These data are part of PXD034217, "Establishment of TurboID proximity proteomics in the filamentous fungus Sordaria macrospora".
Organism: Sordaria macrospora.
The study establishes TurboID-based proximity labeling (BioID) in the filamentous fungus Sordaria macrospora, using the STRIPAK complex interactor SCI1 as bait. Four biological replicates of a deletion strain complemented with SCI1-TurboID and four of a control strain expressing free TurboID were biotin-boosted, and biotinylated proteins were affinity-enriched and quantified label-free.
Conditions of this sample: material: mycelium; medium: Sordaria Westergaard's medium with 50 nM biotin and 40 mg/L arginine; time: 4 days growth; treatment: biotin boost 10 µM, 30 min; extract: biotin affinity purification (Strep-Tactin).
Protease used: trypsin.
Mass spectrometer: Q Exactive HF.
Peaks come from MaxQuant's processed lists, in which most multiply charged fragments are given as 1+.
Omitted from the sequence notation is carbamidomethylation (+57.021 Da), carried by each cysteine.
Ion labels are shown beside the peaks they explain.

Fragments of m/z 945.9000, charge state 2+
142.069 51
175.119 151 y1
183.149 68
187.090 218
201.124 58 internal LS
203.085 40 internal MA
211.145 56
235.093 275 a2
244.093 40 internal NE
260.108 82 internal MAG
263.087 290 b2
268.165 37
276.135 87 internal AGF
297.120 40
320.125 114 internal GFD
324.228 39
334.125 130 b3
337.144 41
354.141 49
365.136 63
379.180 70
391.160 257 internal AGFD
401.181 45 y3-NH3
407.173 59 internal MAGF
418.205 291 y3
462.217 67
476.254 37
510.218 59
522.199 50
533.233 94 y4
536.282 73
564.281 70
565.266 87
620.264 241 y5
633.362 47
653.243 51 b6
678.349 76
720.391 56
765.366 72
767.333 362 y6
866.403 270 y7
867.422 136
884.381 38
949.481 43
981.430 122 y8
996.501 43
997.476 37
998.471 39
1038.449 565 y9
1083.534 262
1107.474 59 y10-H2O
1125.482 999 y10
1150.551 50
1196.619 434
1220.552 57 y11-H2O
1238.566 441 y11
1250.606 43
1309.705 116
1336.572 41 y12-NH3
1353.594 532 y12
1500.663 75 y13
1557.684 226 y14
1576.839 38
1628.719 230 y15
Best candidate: MMAGFDLSGDVFSDNER, firm, 99%
Modified residues: none
Chemical formula: C79H119N21O29S2
Calculated mass: 1889.7924 Da
Precursor error: -3.7 ppm
Share of listed intensity explained: 70%
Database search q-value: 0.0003
Organism: Sordaria macrospora
Measured neutral mass: 1889.785 Da
Order taken from the database: N15-E16